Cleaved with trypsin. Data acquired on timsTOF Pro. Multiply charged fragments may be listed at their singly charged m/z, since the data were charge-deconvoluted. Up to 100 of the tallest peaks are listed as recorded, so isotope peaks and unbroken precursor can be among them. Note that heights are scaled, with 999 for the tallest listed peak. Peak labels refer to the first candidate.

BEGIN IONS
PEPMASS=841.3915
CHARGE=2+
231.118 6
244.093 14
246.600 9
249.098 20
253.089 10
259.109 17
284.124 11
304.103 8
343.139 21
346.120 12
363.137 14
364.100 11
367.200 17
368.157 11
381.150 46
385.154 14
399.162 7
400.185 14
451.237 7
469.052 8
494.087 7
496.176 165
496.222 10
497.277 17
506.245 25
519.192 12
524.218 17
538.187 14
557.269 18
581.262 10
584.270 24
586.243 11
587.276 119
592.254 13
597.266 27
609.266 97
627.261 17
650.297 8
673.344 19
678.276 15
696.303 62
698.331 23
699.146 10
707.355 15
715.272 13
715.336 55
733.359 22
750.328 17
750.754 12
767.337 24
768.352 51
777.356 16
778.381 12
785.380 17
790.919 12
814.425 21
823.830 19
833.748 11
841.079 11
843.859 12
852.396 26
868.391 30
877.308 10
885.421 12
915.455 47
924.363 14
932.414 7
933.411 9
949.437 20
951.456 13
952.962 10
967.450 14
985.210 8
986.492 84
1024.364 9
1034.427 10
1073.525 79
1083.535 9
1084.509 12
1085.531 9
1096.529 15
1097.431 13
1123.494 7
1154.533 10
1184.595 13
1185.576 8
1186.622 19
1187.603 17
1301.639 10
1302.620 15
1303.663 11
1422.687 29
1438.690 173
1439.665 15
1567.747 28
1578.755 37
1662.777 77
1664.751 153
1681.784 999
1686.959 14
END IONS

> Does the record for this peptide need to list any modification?
Negative.

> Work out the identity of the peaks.
587.276 -> y5, 715.336 -> y6, 915.455 -> y8, 986.492 -> y9, 1073.525 -> y10, 1186.622 -> y11, 1301.639 -> y12, 1438.690 -> y13, 1567.747 -> y14, 244.093 -> b2, 381.150 -> b3, 496.176 -> b4, 609.266 -> b5, 696.303 -> b6, 767.337 -> b7, 868.391 -> b8, 967.450 -> b9, 363.137 -> b3-18, 678.276 -> b6-18, 949.437 -> b9-18, 1681.784 -> parent

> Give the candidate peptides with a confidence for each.
NEHDISATVQPEDAR, probability 0.99

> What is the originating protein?
Protein prune homolog 2 (PRUNE2, Q8WUY3), residues 1665 to 1679.